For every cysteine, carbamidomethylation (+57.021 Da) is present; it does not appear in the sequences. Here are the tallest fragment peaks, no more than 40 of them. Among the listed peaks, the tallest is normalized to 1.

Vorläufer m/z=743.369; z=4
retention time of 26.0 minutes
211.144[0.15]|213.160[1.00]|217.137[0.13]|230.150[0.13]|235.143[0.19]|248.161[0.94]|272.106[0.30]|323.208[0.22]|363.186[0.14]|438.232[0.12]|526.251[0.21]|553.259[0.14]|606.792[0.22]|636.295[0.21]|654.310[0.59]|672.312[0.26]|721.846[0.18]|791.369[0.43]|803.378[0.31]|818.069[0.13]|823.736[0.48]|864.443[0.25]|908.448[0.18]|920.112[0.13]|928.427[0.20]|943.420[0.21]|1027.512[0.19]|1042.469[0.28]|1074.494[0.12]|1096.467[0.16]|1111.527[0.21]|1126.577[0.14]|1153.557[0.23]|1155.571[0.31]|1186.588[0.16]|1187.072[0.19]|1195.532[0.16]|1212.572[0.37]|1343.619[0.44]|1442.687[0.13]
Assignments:
| m/z | ion |
|---|---|
| 248.161 | y2 |
| 363.186 | y3 |
| 526.251 | y4 |
| 654.310 | y5 |
| 791.369 | y6 |
| 928.427 | y7 |
| 1042.469 | y8 |
| 1212.572 | y10 |
| 606.792 | y10(2+) |
| 1343.619 | y11 |
| 672.312 | y11(2+) |
| 1442.687 | y12 |
| 721.846 | y12(2+) |
| 803.378 | y13(2+) |
| 823.736 | y21(3+) |
| 920.112 | y24(3+) |
| 213.160 | b2 |
| 1155.571 | b11 |
| 908.448 | b17(2+) |
| 230.150 | y2-H2O |
| 636.295 | y5-H2O |
| 211.144 | internal PI |
| 323.208 | internal PPK |
| 438.232 | internal PPKD |
| 553.259 | internal PPKDD |
Proposed sequence: VIMSAPPKDDTPIYVMGINHHQYDTK (secure, 99%)
Chemical formula: C132H204N34O40S2
Monoisotopic mass: 2969.4415 Da
Share of listed intensity explained: 74%
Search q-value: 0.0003
Organism: Plasmodium falciparum
Precursor neutral mass: 2969.447 Da
Order taken from the database: V1-I2, M3-A5, P6-T11, P12-I13, T25-K26

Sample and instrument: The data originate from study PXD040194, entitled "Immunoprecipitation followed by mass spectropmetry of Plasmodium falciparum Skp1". Origin (species): Plasmodium falciparum 3D7. enzyme=trypsin. The peptide ions were fragmented by HCD; the mass spectrometer was Q Exactive HF.